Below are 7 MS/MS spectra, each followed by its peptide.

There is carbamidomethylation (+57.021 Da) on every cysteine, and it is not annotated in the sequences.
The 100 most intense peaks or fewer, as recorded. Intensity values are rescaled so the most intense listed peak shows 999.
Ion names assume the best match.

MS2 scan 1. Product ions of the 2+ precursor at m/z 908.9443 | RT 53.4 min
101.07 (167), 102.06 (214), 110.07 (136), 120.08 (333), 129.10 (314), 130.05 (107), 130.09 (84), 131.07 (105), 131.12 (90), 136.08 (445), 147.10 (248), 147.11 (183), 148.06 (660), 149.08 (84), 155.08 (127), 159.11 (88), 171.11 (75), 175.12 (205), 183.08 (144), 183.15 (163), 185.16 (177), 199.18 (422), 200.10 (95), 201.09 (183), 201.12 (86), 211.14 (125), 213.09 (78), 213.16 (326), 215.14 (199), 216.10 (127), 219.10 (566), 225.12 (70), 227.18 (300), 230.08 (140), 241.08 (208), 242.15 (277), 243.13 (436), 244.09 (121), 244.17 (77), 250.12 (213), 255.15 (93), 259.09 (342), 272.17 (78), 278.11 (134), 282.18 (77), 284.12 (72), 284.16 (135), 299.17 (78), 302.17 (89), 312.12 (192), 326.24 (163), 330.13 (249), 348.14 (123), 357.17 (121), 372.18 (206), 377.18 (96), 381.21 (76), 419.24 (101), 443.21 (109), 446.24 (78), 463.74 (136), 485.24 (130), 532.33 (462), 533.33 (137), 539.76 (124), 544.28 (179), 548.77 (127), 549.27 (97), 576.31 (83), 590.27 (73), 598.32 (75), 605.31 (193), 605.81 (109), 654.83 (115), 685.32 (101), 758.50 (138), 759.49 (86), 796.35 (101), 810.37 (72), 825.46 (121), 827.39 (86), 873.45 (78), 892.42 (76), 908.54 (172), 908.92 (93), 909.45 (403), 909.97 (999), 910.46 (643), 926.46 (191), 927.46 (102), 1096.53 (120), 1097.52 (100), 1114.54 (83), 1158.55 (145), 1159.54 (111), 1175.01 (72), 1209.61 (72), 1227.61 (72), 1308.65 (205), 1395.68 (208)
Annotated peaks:
ion	m/z
y1	148.06
y2	219.10
y3	348.14
y5	590.27
b2	242.15
b4	485.24
b5	598.32
b7	827.39
b8	926.46
b10	1114.54
b11	1227.61
y1-H2O	130.05
y2-H2O	201.09
y3-H2O	330.13
b2-NH3	225.12
b7-NH3	810.37
b10-H2O	1096.53
b10-NH3	1097.52
b11-H2O	1209.61
STL-H2O internal	284.16
STL internal	302.17
NEL internal	357.17
LEEA internal	443.21
Imm-Q	101.07
Imm-E	102.06
b8 iso1	927.46
Best match: LQNELDNVSTLLEEAE, high, 99%

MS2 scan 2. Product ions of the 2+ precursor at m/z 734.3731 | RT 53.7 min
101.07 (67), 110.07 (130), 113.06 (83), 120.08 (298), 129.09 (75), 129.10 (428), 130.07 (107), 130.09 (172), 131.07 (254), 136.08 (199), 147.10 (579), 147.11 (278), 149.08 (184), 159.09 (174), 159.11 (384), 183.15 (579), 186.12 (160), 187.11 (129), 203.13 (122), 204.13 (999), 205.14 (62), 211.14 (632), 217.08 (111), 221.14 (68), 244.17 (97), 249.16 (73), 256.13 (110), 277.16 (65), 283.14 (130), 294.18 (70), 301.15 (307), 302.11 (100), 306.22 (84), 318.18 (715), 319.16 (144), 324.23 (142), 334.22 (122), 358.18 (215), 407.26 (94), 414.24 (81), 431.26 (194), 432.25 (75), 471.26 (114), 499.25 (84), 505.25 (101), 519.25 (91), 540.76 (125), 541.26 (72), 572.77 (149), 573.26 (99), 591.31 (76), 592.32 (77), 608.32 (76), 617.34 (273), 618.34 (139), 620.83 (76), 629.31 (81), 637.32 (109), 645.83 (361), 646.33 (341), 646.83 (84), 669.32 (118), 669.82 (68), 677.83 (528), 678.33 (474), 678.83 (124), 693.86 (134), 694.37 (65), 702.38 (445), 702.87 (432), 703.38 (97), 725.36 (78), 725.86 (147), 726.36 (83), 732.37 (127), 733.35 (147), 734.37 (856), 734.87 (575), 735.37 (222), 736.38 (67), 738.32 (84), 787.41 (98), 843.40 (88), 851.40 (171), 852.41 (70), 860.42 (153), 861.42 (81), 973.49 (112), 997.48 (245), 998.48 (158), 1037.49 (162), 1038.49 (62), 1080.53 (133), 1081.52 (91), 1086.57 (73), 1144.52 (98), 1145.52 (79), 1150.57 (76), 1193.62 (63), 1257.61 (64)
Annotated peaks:
ion	m/z
y1	147.11
y2	204.13
y3	318.18
y4	431.26
y5	617.34
y6	732.37
y7	860.42
y8	997.48
y8++	499.25
y9	1144.52
y9++	572.77
y10	1257.61
y10++	629.31
y11++	677.83
b2	211.14
b3	324.23
b4	471.26
b5	608.32
b7	851.40
b8	1037.49
b8++	519.25
b9	1150.57
y1-H2O	129.10
y1-NH3	130.09
y2-H2O	186.12
y2-NH3	187.11
y3-NH3	301.15
y4-NH3	414.24
y7-NH3	843.40
y9-CH4SO	1080.53
y9-CH4SO++	540.76
y11-CH4SO++	645.83
y11-NH3++	669.32
b3-H2O	306.22
b4-CH4SO	407.26
b7-CH4SO	787.41
b8-CH4SO	973.49
b9-CH4SO	1086.57
a2	183.15
prec-CH4SO++	702.38
prec-H2O++	725.36
prec-NH3++	725.86
prec++	734.37
DW internal	302.11
PIM(+15.99) internal	358.18
PIM(+15.99)HQD internal	738.32
Imm-Q	101.07
Imm-H	110.07
Imm-W	159.09
y2 iso1	205.14
y11-CH4SO++ iso1	646.33
y11-CH4SO++ iso2	646.83
y11-NH3++ iso1	669.82
y11++ iso1	678.33
y11++ iso2	678.83
prec-CH4SO++ iso1	702.87
prec-CH4SO++ iso2	703.38
prec-NH3++ iso1	726.36
prec++ iso1	734.87
prec++ iso2	735.37
b7 iso1	852.41
y7 iso1	861.42
y8 iso1	998.48
b8 iso1	1038.49
y9-CH4SO iso1	1081.52
y9 iso1	1145.52
Best match: LPIM(+15.99)HQDWLNGK, high, 99%

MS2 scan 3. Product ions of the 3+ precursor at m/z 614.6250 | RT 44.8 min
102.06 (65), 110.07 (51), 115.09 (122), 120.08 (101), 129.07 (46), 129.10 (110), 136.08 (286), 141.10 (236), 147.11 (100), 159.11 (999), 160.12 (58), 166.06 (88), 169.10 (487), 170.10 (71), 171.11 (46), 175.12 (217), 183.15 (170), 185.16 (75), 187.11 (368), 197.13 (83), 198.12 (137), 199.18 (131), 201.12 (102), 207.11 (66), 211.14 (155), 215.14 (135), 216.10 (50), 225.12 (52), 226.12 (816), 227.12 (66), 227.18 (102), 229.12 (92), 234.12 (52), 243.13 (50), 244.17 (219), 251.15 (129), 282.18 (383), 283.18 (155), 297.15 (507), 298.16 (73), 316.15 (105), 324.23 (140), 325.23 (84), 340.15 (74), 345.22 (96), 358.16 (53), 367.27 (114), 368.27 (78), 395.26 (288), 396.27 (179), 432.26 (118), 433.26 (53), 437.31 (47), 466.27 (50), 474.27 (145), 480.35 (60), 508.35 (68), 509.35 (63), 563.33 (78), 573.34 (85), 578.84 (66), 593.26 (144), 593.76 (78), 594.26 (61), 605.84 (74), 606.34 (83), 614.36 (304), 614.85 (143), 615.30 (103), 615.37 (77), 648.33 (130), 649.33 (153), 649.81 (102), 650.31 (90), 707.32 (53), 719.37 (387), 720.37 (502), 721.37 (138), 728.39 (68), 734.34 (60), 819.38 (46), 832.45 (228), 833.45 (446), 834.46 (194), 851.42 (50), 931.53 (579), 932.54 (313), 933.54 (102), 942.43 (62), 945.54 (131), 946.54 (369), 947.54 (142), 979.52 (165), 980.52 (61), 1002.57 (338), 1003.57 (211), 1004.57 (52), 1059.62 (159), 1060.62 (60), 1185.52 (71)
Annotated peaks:
ion	m/z
y1	147.11
y2	244.17
y6	734.34
y8	942.43
y10	1185.52
y10++	593.26
y11++	649.81
y12++	707.32
b2	187.11
b3	316.15
y1-H2O	129.10
y4-NH3++	229.12
y14-H2O++	819.38
b2-H2O	169.10
a2	159.11
ELD-H2O internal	340.15
ELD internal	358.16
Imm-E	102.06
Imm-H	110.07
a2 iso1	160.12
b2-H2O iso1	170.10
y11++ iso1	650.31
Best match: SVELDLN(+0.98)QAHMEETPK, fairly high, 85%; alternatively SVELDLNQ(+0.98)AHMEETPK, very low, 10%
The fragments leave the site open.

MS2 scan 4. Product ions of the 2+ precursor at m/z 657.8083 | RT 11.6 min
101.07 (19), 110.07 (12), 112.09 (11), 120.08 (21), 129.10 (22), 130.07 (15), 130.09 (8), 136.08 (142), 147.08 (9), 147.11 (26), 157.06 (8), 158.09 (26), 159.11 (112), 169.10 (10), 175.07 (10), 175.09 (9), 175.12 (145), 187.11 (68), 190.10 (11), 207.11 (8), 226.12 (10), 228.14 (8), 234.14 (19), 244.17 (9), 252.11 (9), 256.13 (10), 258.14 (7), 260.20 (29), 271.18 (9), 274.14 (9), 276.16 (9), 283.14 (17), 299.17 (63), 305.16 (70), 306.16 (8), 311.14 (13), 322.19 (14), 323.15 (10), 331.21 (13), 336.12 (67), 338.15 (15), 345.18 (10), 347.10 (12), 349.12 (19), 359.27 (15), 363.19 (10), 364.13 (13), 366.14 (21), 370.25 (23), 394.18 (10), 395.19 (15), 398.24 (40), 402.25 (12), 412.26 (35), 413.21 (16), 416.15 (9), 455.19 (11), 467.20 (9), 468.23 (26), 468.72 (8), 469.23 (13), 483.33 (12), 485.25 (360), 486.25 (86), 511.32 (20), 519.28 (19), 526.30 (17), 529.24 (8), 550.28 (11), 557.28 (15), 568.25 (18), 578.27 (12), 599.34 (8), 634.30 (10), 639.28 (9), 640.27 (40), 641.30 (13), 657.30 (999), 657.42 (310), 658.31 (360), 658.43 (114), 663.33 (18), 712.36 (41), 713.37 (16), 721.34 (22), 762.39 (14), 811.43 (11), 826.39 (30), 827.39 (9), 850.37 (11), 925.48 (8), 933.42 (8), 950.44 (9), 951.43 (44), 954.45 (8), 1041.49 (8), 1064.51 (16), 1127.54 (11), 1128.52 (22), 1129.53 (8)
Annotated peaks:
ion	m/z
y1	175.12
y3	331.21
y4	402.25
y6	663.33
y7	826.39
y8	954.45
y9	1041.49
y10	1128.52
b2	187.11
b3	274.14
y1-NH3	158.09
y7-CH4SO	762.39
y10-CH4SO	1064.51
b2-H2O	169.10
b3-H2O	256.13
a2	159.11
AGV internal	228.14
Imm-Q	101.07
Imm-R-NH3	112.09
Imm-Y	136.08
y7 iso1	827.39
y10 iso1	1129.53
Best match: SVSSQYNM(+15.99)AGVR, high, 99%

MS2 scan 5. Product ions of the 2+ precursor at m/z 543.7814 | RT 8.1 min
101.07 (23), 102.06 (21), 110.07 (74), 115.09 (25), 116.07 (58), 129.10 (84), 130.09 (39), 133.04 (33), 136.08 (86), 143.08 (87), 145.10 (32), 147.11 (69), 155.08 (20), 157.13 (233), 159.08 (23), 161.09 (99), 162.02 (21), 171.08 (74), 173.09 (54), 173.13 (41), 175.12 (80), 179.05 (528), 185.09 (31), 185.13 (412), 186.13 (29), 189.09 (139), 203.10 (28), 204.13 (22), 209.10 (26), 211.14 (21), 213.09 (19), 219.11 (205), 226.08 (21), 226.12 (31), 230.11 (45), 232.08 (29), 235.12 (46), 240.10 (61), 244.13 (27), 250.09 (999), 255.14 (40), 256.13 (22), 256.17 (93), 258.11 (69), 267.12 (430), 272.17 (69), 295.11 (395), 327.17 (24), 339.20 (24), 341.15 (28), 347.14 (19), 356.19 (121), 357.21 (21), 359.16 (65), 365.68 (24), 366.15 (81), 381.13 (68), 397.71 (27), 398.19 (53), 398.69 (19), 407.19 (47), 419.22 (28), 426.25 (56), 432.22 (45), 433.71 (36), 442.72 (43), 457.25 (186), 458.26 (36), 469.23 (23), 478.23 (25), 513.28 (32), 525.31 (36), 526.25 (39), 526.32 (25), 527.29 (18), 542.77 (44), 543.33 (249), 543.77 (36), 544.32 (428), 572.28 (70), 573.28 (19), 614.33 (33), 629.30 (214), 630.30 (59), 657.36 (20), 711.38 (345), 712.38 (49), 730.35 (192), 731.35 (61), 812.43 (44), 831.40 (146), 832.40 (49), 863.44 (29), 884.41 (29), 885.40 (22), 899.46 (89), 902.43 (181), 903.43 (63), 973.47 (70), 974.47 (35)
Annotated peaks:
ion	m/z
y1	175.12
y2	272.17
y4	457.25
y5	572.28
y6	629.30
y7	730.35
y7++	365.68
y8	831.40
y9	902.43
y10	973.47
b2	185.13
b3	256.17
b4	357.21
y2-NH3	255.14
y8-H2O++	407.19
y9-H2O	884.41
y9-NH3	885.40
y9-H2O++	442.72
y10-H2O++	478.23
b4-H2O	339.20
a2	157.13
AAT-H2O internal	226.12
AAT internal	244.13
Imm-Q	101.07
b2 iso1	186.13
y4 iso1	458.26
y5 iso1	573.28
y6 iso1	630.30
y7 iso1	731.35
y8 iso1	832.40
y9 iso1	903.43
y10 iso1	974.47
Best match: IAATTGN(+0.98)GQPR, high, 99%

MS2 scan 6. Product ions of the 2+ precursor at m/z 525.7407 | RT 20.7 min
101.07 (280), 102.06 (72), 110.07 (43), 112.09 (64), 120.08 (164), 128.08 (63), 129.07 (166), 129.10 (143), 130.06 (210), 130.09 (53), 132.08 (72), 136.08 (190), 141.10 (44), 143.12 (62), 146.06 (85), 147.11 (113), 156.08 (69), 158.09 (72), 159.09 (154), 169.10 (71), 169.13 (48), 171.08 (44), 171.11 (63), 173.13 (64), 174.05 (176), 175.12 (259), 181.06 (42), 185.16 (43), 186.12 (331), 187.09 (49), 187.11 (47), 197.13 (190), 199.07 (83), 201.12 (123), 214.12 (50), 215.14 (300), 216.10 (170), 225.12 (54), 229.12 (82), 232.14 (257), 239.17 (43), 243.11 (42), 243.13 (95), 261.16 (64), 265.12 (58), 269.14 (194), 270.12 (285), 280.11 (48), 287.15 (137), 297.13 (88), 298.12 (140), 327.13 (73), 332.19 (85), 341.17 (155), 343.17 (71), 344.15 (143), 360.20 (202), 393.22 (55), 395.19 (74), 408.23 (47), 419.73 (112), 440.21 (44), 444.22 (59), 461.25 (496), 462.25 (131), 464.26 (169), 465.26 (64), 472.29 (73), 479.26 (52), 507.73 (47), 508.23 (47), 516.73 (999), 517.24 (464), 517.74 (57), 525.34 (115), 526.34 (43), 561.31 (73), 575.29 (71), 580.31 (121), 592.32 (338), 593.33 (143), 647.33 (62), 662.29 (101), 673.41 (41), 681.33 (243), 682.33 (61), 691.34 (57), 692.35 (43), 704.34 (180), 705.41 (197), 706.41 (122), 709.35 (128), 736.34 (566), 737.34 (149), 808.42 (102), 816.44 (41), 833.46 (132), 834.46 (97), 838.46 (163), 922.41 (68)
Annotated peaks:
ion	m/z
y1	175.12
y2	232.14
y3	360.20
y4	461.25
y6	736.34
y7	922.41
y1-NH3	158.09
y3-NH3	343.17
y4-NH3	444.22
y5-NH3	662.29
b2-H2O	297.13
b2-NH3	298.12
a1	101.07
a2	287.15
prec-H2O++	516.73
Imm-R-NH3	112.09
Imm-W	159.09
y4 iso1	462.25
prec-H2O++ iso1	517.24
prec-H2O++ iso2	517.74
y6 iso1	737.34
Best match: QWGW(+31.99)TQGR, fairly high, 90%

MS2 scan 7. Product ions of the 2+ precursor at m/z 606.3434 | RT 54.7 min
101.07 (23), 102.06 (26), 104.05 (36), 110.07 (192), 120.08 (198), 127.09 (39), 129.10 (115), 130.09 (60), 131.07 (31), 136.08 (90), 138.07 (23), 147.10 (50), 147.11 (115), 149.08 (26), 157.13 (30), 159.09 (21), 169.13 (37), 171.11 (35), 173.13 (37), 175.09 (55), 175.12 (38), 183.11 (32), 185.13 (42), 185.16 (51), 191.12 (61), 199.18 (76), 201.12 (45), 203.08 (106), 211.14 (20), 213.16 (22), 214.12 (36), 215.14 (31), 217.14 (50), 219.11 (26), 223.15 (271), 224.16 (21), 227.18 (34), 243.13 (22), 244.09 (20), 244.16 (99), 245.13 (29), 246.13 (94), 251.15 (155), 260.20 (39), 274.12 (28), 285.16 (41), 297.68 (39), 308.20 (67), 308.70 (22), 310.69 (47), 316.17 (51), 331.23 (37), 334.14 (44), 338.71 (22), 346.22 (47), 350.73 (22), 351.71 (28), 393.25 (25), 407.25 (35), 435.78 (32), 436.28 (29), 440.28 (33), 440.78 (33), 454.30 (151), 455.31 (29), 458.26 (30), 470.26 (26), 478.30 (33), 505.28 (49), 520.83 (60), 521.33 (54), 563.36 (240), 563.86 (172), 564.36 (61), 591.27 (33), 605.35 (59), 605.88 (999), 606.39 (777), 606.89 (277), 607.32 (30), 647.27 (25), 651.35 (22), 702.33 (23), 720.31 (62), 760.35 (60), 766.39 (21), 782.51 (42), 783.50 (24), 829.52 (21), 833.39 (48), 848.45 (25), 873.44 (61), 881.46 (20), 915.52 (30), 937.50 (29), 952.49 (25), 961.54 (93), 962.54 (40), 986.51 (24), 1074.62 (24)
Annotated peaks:
ion	m/z
y1	147.11
y2	260.20
y3	331.23
y8	848.45
y9	961.54
y10	1074.62
b2	251.15
b6	651.35
b8	881.46
b9	952.49
y1-H2O	129.10
y1-NH3	130.09
b3-H2O	346.22
a2	223.15
Imm-E	102.06
Imm-M	104.05
Imm-H	110.07
a2 iso1	224.16
y9 iso1	962.54
Best match: HILTGEMVAIK, high, 99%

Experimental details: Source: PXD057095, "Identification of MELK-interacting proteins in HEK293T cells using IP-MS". Sample: Homo sapiens. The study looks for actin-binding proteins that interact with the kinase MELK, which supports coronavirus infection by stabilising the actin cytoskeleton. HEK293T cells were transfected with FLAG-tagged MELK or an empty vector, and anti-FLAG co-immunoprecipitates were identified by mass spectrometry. Conditions of this sample: strain: HEK293T; material: cell lysate; extract: anti-FLAG immunoprecipitate, 3×FLAG peptide eluate; time: 48 h after transfection. Peptides were generated by digestion with trypsin. Mass spectrometer Q Exactive HF, fragmentation HCD.